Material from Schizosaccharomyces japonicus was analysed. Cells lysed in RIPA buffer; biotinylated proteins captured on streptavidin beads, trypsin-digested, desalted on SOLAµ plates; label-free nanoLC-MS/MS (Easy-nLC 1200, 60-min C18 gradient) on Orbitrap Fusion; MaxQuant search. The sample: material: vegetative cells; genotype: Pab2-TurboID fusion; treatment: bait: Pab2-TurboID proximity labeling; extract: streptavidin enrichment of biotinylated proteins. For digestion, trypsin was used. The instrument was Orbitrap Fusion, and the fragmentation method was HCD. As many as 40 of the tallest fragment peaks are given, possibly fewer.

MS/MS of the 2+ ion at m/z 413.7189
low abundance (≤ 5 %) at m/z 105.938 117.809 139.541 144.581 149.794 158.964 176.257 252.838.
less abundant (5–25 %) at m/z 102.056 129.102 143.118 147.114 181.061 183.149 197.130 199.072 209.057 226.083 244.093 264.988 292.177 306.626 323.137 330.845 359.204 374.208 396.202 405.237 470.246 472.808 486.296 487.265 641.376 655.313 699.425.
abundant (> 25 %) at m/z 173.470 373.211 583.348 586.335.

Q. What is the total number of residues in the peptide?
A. Residues: 7.

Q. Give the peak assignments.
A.
ion	m/z
y1	147.114
y3	373.211
y4	486.296
y5	583.348
y5^2	292.177
b2	244.093
y1-H2O	129.102
b2-H2O	226.083
b3-H2O	323.137
a1	102.056

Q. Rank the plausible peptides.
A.
  ENPLPEK, probability 90%

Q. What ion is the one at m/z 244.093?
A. Assignment for m/z 244.093: b2, i.e. the first 2 residues (EN), charge 1+.

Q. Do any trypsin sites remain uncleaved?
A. Missed sites: 0.

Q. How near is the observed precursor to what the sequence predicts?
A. The theoretical m/z is 413.7189, which gives an error of 0.0 ppm.

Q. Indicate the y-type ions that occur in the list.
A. y1, y3, y4 and y5.